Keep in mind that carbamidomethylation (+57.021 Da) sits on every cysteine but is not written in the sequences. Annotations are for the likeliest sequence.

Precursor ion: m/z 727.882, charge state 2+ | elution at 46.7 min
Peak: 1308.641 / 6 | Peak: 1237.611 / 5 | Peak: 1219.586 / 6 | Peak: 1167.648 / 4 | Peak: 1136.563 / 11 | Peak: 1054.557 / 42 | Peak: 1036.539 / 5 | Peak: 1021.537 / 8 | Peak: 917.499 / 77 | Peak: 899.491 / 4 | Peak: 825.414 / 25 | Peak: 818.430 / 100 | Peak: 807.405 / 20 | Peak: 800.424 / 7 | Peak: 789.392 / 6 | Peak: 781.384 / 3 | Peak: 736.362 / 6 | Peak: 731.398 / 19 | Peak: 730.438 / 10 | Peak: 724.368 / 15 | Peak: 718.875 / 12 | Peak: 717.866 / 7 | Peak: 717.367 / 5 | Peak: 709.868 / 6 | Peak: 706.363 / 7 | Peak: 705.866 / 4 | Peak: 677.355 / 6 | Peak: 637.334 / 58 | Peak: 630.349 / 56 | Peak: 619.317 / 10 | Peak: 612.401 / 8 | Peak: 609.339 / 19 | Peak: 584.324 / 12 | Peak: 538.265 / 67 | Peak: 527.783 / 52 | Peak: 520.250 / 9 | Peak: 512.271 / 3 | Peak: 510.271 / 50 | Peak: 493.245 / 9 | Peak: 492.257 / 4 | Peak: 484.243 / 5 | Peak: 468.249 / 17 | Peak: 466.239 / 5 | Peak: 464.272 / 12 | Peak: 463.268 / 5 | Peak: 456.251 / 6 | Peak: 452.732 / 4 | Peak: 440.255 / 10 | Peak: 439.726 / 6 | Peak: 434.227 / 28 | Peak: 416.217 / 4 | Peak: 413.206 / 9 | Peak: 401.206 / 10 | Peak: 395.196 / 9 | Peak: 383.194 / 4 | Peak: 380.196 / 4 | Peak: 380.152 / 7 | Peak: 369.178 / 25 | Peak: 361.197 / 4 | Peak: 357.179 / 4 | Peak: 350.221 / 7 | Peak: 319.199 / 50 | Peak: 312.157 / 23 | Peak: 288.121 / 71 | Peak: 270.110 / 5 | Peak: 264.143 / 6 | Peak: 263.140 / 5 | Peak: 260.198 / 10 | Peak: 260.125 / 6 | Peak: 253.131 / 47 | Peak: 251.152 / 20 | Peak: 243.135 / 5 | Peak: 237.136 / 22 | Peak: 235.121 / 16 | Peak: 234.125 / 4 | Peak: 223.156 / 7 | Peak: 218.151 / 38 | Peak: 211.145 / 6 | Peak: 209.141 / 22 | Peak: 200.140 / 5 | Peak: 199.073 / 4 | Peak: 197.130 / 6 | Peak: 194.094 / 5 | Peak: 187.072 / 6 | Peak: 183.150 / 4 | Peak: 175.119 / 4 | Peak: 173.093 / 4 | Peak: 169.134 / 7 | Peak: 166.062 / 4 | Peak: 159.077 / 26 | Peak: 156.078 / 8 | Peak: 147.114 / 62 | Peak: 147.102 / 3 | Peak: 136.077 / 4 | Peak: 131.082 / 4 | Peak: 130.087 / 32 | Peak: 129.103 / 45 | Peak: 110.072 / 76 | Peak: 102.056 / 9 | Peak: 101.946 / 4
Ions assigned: 147.11 (y1 +K), 218.15 (y2 +A), 319.20 (y3 +T), 434.23 (y4 +D), 630.35 (y6 +PV), 731.40 (y7 +T), 818.43 (y8 +S), 917.50 (y9 +V), 1054.56 (y10 +H), 527.78 (y10++), 1167.65 (y11 +L), 584.32 (y11++), 677.36 (y13++ +GE), 159.08 (b2 +TG), 288.12 (b3 +E), 401.21 (b4 +L), 538.27 (b5 +H), 637.33 (b6 +V), 724.37 (b7 +S), 825.41 (b8 +T), 1021.54 (b10 +PV), 1136.56 (b11 +D), 1237.61 (b12 +T), 1308.64 (b13 +A), 129.10 (y1-H2O), 130.09 (y1-NH3), 200.14 (y2-H2O), 416.22 (y4-H2O), 800.42 (y8-H2O), 899.49 (y9-H2O), 1036.54 (y10-H2O), 270.11 (b3-H2O), 383.19 (b4-H2O), 520.25 (b5-H2O), 807.41 (b8-H2O), 452.73 (b9-H2O++), 131.08 (a2), 260.13 (a3), 510.27 (a5), 609.34 (a6), 718.88 (precursor-H2O++), 169.13 (int. PV-CO), 173.09 (int. TA), 187.07 (int. GE), 197.13 (int. PV), 209.14 (int. HV-CO), 223.16 (int. LH-CO), 237.14 (int. HV), 243.14 (int. EL), 251.15 (int. LH), 312.16 (int. PVD), 350.22 (int. LHV), 380.20 (int. ELH), 413.21 (int. TPVD), 484.24 (int. PVDTA), 102.06 (Imm-E), 110.07 (Imm-H)
Call: TGELHVSTPVDTAK
Reliability: confident
Next best: none
Calculated mass: 1453.7413 Da; Matched intensity: 80%; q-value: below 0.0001; Source protein: Cysteine desulfurase, mitochondrial (NFS1, P87185); Location: 48-61

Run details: The material is from Candida albicans. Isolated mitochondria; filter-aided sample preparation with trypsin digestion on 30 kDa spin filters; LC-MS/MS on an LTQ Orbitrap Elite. The sample: material: isolated mitochondria; extract: FASP trypsin digest. Protease used: trypsin. Note that the data were acquired on LTQ Orbitrap Elite with HCD fragmentation.